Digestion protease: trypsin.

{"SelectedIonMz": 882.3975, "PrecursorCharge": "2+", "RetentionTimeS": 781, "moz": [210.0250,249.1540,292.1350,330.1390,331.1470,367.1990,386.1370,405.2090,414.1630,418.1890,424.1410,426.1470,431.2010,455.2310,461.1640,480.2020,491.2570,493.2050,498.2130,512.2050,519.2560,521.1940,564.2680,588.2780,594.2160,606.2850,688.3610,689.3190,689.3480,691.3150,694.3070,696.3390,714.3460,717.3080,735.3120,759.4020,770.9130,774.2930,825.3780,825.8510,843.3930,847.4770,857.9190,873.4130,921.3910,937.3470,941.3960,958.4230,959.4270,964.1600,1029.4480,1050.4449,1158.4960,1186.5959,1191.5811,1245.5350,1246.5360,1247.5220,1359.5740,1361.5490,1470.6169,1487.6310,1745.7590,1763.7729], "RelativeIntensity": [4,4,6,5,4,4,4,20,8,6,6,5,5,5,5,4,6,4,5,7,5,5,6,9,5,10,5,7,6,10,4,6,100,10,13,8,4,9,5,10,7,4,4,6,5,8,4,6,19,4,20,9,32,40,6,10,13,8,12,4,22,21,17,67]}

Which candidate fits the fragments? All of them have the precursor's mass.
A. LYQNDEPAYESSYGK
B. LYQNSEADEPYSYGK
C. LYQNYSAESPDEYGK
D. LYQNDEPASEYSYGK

B = LYQNSEADEPYSYGK.

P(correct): 0.99
Fragment ions: y3 367.20, y6 714.35, y7 843.39, y8 958.42, y9 1029.45, y10 1158.50, y11 1245.54, y12 1359.57, y13 1487.63, y14++ 825.85, b3 405.21, b4 519.26, b5 606.29, b8 921.39, b9 1050.44, y6-H2O 696.34, y7-H2O 825.38, y8-NH3 941.40, y13-NH3 1470.62, y13-H2O++ 735.31, b5-H2O 588.28, b6-H2O 717.31, prec 1763.77, int. QNS 330.14, int. YQNS 493.21, y11 M+1 1246.54